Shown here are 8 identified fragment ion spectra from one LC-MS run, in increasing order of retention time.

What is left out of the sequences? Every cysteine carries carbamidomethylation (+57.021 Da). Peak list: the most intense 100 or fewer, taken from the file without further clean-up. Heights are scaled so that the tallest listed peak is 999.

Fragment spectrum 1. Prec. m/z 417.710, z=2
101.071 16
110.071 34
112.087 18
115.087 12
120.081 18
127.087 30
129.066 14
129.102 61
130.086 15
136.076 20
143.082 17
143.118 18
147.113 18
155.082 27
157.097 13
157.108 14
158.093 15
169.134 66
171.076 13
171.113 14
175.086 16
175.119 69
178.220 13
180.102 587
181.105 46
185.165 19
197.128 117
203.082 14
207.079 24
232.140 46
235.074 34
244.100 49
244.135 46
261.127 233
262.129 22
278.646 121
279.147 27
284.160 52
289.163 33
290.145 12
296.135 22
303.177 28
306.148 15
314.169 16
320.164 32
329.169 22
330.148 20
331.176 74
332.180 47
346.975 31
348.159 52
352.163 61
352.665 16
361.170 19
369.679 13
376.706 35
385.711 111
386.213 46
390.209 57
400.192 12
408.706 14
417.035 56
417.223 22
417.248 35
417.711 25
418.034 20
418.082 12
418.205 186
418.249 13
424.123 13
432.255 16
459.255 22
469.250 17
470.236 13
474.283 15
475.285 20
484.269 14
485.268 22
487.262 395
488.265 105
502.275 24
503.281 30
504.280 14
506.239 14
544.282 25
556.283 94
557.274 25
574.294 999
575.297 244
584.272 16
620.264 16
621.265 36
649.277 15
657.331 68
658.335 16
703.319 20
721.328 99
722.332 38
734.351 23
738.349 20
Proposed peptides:
1. LM[Oxidation]SPTGGR: confident, 99%
Fragment ions:
m/z 175.119: y1 +R
m/z 232.140: y2 +G
m/z 289.163: y3 +G
m/z 390.209: y4 +T
m/z 487.262: y5 +P
m/z 244.135: y5²⁺
m/z 574.294: y6 +S
m/z 721.328: y7 +M[Oxidation]
m/z 361.170: y7²⁺
m/z 261.127: b2 +LM[Oxidation]
m/z 348.159: b3 +S
m/z 157.108: y1-H2O
m/z 158.093: y1-NH3
m/z 469.250: y5-H2O
m/z 470.236: y5-NH3
m/z 556.283: y6-H2O
m/z 278.646: y6-H2O²⁺
m/z 657.331: y7-CH4SO
m/z 703.319: y7-H2O
m/z 329.169: y7-CH4SO²⁺
m/z 352.163: y7-H2O²⁺
m/z 197.128: b2-CH4SO
m/z 284.160: b3-CH4SO
m/z 330.148: b3-H2O
m/z 320.164: a3
m/z 385.711: precursor-CH4SO²⁺
m/z 408.706: precursor-H2O²⁺
m/z 417.711: precursor²⁺
m/z 207.079: int. M[Oxidation]S-CO
m/z 235.074: int. M[Oxidation]S
m/z 112.087: imm R-NH3
m/z 262.129: b2 M+1
m/z 279.147: y6-H2O²⁺ M+1
m/z 352.665: y7-H2O²⁺ M+1
m/z 386.213: precursor-CH4SO²⁺ M+1
m/z 488.265: y5 M+1
m/z 575.297: y6 M+1
m/z 658.335: y7-CH4SO M+1
m/z 722.332: y7 M+1

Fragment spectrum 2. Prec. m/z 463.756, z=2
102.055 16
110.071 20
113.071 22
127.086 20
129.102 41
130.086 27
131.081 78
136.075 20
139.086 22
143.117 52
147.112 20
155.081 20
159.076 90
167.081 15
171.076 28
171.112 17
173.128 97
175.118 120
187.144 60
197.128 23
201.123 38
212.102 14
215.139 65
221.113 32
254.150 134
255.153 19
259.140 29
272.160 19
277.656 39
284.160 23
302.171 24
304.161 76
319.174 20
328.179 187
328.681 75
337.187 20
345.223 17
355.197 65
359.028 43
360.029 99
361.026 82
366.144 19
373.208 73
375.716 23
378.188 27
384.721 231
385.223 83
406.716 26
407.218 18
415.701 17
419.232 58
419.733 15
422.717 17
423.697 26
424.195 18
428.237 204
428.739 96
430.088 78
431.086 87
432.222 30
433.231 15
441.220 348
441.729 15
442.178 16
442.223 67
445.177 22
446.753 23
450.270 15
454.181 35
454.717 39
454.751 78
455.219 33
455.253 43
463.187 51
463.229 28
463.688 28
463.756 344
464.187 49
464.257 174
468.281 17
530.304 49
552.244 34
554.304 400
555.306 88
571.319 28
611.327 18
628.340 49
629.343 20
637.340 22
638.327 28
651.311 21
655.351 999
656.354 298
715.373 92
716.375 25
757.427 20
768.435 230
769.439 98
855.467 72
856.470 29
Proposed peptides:
1. ASITLHER: confident, 99%
Fragment ions:
m/z 175.118: y1 +R
m/z 304.161: y2 +E
m/z 441.220: y3 +H
m/z 554.304: y4 +L
m/z 277.656: y4²⁺
m/z 655.351: y5 +T
m/z 328.179: y5²⁺
m/z 768.435: y6 +I
m/z 384.721: y6²⁺
m/z 855.467: y7 +S
m/z 428.237: y7²⁺
m/z 159.076: b2 +AS
m/z 272.160: b3 +I
m/z 373.208: b4 +T
m/z 637.340: y5-H2O
m/z 638.327: y5-NH3
m/z 319.174: y5-H2O²⁺
m/z 375.716: y6-H2O²⁺
m/z 419.232: y7-H2O²⁺
m/z 254.150: b3-H2O
m/z 355.197: b4-H2O
m/z 468.281: b5-H2O
m/z 131.081: a2
m/z 454.751: precursor-H2O²⁺
m/z 463.756: precursor²⁺
m/z 173.128: int. SI-CO
m/z 187.144: int. IT-CO
m/z 197.128: int. IT-H2O
m/z 201.123: int. SI
m/z 215.139: int. IT
m/z 284.160: int. SIT-H2O
m/z 302.171: int. SIT
m/z 102.055: imm E
m/z 110.071: imm H
m/z 255.153: b3-H2O M+1
m/z 328.681: y5²⁺ M+1
m/z 385.223: y6²⁺ M+1
m/z 419.733: y7-H2O²⁺ M+1
m/z 428.739: y7²⁺ M+1
m/z 442.223: y3 M+1
m/z 455.253: precursor-H2O²⁺ M+1
m/z 464.257: precursor²⁺ M+1
m/z 555.306: y4 M+1
m/z 656.354: y5 M+1
m/z 769.439: y6 M+1
m/z 856.470: y7 M+1

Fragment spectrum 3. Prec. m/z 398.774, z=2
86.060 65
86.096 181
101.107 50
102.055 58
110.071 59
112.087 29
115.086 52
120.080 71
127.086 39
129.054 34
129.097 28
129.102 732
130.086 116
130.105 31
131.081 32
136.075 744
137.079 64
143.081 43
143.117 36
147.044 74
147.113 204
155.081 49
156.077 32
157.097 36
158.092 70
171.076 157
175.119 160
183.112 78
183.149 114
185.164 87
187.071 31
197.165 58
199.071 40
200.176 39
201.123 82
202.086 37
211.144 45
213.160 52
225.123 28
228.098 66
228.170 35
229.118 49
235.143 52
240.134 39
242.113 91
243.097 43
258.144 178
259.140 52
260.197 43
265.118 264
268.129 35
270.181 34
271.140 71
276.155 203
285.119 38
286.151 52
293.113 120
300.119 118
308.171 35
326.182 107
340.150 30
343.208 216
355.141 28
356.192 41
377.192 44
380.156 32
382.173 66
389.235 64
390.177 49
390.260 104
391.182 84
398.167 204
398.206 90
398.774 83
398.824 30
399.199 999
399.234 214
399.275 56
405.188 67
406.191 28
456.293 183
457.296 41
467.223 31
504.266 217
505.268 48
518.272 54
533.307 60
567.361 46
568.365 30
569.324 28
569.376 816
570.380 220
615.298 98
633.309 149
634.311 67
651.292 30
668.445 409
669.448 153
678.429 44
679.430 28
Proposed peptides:
1. KVIIPAR: confident, 99%
Fragment ions:
m/z 175.119: y1 +R
m/z 343.208: y3 +PA
m/z 456.293: y4 +I
m/z 569.376: y5 +I
m/z 668.445: y6 +V
m/z 228.170: b2 +KV
m/z 158.092: y1-NH3
m/z 326.182: y3-NH3
m/z 211.144: b2-NH3
m/z 101.107: a1
m/z 200.176: a2
m/z 390.260: precursor-NH3²⁺
m/z 398.774: precursor²⁺
m/z 86.096: imm L/I
m/z 112.087: imm R-NH3
m/z 457.296: y4 M+1
m/z 570.380: y5 M+1
m/z 669.448: y6 M+1

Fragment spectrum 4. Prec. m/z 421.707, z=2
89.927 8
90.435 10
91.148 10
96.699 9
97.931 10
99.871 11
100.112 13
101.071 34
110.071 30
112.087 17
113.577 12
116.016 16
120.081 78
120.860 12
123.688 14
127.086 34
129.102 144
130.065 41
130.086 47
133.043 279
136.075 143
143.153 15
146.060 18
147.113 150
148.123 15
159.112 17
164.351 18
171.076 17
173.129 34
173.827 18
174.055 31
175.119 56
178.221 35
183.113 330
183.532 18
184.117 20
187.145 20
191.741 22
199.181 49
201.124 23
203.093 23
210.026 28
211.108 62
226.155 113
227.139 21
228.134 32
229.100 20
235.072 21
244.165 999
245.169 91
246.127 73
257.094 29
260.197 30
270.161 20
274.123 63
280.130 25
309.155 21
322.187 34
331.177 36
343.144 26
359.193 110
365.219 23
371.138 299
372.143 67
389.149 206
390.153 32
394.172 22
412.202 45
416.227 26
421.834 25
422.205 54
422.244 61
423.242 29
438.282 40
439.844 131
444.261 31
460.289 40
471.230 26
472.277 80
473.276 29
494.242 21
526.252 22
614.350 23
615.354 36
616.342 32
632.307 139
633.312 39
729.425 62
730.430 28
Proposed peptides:
1. [Gln->pyro-Glu]-QVCIDPK: confident, 99%
Fragment ions:
m/z 147.113: y1 +K
m/z 244.165: y2 +P
m/z 359.193: y3 +D
m/z 472.277: y4 +I
m/z 632.307: y5 +C
m/z 211.108: b2 +[Gln->pyro-Glu]-QV
m/z 371.138: b3 +C
m/z 129.102: y1-H2O
m/z 130.086: y1-NH3
m/z 226.155: y2-H2O
m/z 227.139: y2-NH3
m/z 183.113: a2
m/z 343.144: a3
m/z 246.127: int. CI-CO
m/z 274.123: int. CI
m/z 389.149: int. CID
m/z 101.071: imm Q
m/z 133.043: imm C(cam)
m/z 184.117: a2 M+1
m/z 245.169: y2 M+1
m/z 372.143: b3 M+1
m/z 390.153: int. CID M+1
m/z 473.276: y4 M+1
m/z 633.312: y5 M+1

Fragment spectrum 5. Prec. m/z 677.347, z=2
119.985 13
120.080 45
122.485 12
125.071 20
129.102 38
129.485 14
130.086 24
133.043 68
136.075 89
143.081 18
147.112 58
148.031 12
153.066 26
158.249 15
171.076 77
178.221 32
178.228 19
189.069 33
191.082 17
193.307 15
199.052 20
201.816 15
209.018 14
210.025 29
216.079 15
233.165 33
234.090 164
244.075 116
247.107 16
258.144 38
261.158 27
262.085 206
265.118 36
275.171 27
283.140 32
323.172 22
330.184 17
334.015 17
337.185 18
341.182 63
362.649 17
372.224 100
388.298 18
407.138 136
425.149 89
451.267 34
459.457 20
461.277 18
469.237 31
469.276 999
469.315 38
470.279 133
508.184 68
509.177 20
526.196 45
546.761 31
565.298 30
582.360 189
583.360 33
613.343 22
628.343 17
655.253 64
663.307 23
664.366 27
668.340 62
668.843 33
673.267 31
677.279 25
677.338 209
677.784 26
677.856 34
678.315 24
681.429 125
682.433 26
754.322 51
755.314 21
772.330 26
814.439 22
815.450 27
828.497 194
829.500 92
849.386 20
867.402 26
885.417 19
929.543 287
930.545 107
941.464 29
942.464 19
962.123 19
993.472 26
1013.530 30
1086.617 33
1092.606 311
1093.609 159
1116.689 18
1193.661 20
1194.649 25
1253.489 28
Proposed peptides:
1. CTYTFVLPPQK: confident, 99%
Fragment ions:
m/z 147.112: y1 +K
m/z 275.171: y2 +Q
m/z 372.224: y3 +P
m/z 469.276: y4 +P
m/z 582.360: y5 +L
m/z 681.429: y6 +V
m/z 828.497: y7 +F
m/z 929.543: y8 +T
m/z 1092.606: y9 +Y
m/z 1193.661: y10 +T
m/z 262.085: b2 +CT
m/z 425.149: b3 +Y
m/z 526.196: b4 +T
m/z 673.267: b5 +F
m/z 772.330: b6 +V
m/z 885.417: b7 +L
m/z 129.102: y1-H2O
m/z 130.086: y1-NH3
m/z 258.144: y2-NH3
m/z 451.267: y4-H2O
m/z 244.075: b2-H2O
m/z 407.138: b3-H2O
m/z 508.184: b4-H2O
m/z 655.253: b5-H2O
m/z 754.322: b6-H2O
m/z 867.402: b7-H2O
m/z 133.043: a1
m/z 234.090: a2
m/z 668.340: precursor-H2O²⁺
m/z 247.107: int. TY-H2O
m/z 265.118: int. TY
m/z 323.172: int. PPQ
m/z 461.277: int. TFVL
m/z 120.080: imm F
m/z 136.075: imm Y
m/z 470.279: y4 M+1
m/z 583.360: y5 M+1
m/z 668.843: precursor-H2O²⁺ M+1
m/z 682.433: y6 M+1
m/z 829.500: y7 M+1
m/z 930.545: y8 M+1
m/z 1093.609: y9 M+1

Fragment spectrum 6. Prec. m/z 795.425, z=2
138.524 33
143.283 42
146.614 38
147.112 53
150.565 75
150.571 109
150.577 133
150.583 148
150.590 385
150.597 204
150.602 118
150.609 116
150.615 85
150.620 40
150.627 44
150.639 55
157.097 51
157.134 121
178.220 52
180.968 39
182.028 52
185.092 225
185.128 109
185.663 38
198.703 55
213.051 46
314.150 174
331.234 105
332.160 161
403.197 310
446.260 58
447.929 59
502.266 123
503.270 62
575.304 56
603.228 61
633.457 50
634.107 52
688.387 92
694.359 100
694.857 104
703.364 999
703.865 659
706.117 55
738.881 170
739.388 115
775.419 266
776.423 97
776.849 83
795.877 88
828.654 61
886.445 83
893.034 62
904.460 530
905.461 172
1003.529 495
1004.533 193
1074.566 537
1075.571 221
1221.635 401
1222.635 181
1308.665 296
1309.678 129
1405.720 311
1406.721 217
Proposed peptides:
1. IAPSFAVESIEDALK: confident, 99%
Fragment ions:
m/z 147.112: y1 +K
m/z 331.234: y3 +AL
m/z 446.260: y4 +D
m/z 575.304: y5 +E
m/z 688.387: y6 +I
m/z 775.419: y7 +S
m/z 904.460: y8 +E
m/z 1003.529: y9 +V
m/z 502.266: y9²⁺
m/z 1074.566: y10 +A
m/z 1221.635: y11 +F
m/z 1308.665: y12 +S
m/z 1405.720: y13 +P
m/z 703.364: y13²⁺
m/z 738.881: y14²⁺ +A
m/z 185.128: b2 +IA
m/z 886.445: y8-H2O
m/z 694.359: y13-H2O²⁺
m/z 157.134: a2
m/z 157.097: int. PS-CO
m/z 185.092: int. PS
m/z 314.150: int. PSF-H2O
m/z 332.160: int. PSF
m/z 403.197: int. APSF
m/z 694.857: y13-H2O²⁺ M+1
m/z 703.865: y13²⁺ M+1
m/z 739.388: y14²⁺ M+1
m/z 776.423: y7 M+1
m/z 905.461: y8 M+1
m/z 1004.533: y9 M+1
m/z 1075.571: y10 M+1
m/z 1222.635: y11 M+1
m/z 1309.678: y12 M+1
m/z 1406.721: y13 M+1

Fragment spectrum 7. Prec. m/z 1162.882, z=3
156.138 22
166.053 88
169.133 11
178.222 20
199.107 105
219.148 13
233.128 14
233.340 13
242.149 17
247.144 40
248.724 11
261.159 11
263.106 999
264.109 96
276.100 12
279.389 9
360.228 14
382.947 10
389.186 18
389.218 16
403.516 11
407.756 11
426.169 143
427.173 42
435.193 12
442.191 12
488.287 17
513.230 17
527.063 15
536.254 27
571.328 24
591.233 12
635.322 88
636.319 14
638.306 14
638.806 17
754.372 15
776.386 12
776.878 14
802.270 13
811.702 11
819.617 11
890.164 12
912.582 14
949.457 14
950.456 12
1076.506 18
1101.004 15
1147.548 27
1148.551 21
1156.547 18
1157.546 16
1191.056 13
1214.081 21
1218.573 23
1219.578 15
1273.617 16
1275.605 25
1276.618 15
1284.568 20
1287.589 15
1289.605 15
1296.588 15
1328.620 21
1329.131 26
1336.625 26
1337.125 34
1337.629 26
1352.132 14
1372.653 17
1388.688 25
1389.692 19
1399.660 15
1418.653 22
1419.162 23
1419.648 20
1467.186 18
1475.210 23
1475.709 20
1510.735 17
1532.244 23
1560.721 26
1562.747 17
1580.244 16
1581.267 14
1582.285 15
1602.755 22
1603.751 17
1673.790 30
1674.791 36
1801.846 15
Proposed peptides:
1. VFLQM[Oxidation]PSEQAAGLYAGQYVHSSFSGYLLYPM[Oxidation]: fairly confident, 90%
Fragment ions:
m/z 166.053: y1 +M[Oxidation]
m/z 263.106: y2 +P
m/z 426.169: y3 +Y
m/z 247.144: b2 +VF
m/z 360.228: b3 +L
m/z 488.287: b4 +Q
m/z 635.322: b5 +M[Oxidation]
m/z 1076.506: b9
m/z 1147.548: b10 +A
m/z 1218.573: b11 +A
m/z 1275.605: b12 +G
m/z 1388.688: b13 +L
m/z 1191.056: b22²⁺
m/z 1336.625: b25²⁺ +FSG
m/z 199.107: y2-CH4SO
m/z 571.328: b5-CH4SO
m/z 219.148: a2
m/z 242.149: int. LQ
m/z 261.159: int. FL
m/z 276.100: int. QM[Oxidation]
m/z 389.186: int. LQM[Oxidation]
m/z 389.218: int. FLQ
m/z 442.191: int. PSEQ
m/z 513.230: int. PSEQA
m/z 536.254: int. FLQM[Oxidation]
m/z 264.109: y2 M+1
m/z 427.173: y3 M+1
m/z 636.319: b5 M+1
m/z 1148.551: b10 M+1
m/z 1219.578: b11 M+1
m/z 1276.618: b12 M+1
m/z 1337.125: b25²⁺ M+1
m/z 1337.629: b25²⁺ M+2
m/z 1389.692: b13 M+1

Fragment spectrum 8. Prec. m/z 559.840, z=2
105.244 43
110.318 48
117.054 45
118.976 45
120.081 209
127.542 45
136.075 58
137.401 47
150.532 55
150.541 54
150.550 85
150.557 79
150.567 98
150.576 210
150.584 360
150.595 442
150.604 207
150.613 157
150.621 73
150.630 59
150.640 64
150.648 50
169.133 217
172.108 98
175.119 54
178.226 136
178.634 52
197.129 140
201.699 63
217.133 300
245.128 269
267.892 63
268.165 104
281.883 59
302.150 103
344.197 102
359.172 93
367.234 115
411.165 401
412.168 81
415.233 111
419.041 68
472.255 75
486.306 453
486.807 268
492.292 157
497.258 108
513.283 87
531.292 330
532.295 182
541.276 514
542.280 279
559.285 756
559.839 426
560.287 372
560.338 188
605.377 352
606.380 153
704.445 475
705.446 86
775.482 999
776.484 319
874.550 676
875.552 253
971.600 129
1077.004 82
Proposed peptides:
1. FPVAVLAVFR: confident, 99%
Fragment ions:
m/z 175.119: y1 +R
m/z 492.292: y4 +AVF
m/z 605.377: y5 +L
m/z 704.445: y6 +V
m/z 775.482: y7 +A
m/z 874.550: y8 +V
m/z 971.600: y9 +P
m/z 486.306: y9²⁺
m/z 245.128: b2 +FP
m/z 344.197: b3 +V
m/z 415.233: b4 +A
m/z 217.133: a2
m/z 559.839: precursor²⁺
m/z 169.133: int. PV-CO
m/z 197.129: int. PV
m/z 268.165: int. PVA
m/z 367.234: int. PVAV
m/z 120.081: imm F
m/z 486.807: y9²⁺ M+1
m/z 560.338: precursor²⁺ M+1
m/z 606.380: y5 M+1
m/z 705.446: y6 M+1
m/z 776.484: y7 M+1
m/z 875.552: y8 M+1

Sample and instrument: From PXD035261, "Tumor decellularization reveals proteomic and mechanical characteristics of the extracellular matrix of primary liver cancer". Species of origin: Homo sapiens. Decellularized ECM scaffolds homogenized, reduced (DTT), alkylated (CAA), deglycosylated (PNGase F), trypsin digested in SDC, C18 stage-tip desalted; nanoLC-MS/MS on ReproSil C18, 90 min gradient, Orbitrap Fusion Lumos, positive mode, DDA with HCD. Proteins were digested with trypsin. The instrument was Orbitrap Fusion Lumos, and the fragmentation method was HCD.